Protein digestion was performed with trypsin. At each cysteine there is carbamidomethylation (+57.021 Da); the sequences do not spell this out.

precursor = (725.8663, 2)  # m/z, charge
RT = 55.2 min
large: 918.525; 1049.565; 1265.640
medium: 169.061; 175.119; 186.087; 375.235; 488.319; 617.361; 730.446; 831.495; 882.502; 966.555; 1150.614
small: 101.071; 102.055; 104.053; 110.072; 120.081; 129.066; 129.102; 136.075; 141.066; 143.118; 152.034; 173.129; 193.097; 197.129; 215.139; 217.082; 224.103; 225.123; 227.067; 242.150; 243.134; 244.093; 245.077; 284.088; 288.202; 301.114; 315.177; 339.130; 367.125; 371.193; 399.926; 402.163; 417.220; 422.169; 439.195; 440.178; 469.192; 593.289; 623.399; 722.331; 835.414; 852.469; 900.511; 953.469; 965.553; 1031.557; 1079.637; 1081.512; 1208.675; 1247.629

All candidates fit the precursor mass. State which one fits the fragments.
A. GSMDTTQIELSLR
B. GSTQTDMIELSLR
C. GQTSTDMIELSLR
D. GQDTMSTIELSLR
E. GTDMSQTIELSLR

Selected: D, GQDTMSTIELSLR.

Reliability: firm
Annotated peaks:
- 101.071: imm Q
- 102.055: imm E
- 104.053: imm M
- 169.061: b2-17
- 175.119: y1
- 186.087: b2
- 197.129: TI-18 internal
- 215.139: TI internal
- 217.082: DT internal
- 225.123: IE-18 internal
- 243.134: IE internal
- 244.093: QD internal
- 284.088: b3-17
- 288.202: y2
- 301.114: b3
- 375.235: y3
- 402.163: b4
- 488.319: y4
- 617.361: y5
- 730.446: y6
- 831.495: y7
- 900.511: y8-18
- 918.525: y8
- 1031.557: y9-18
- 1049.565: y9
- 1150.614: y10
- 1247.629: y11-18
- 1265.640: y11
Looks chimeric with: QLEDELESTETR, charge 2, m/z 725.34; its peaks: b2 242.150, b3 371.193, y5 593.289, y6 722.331, y7 835.414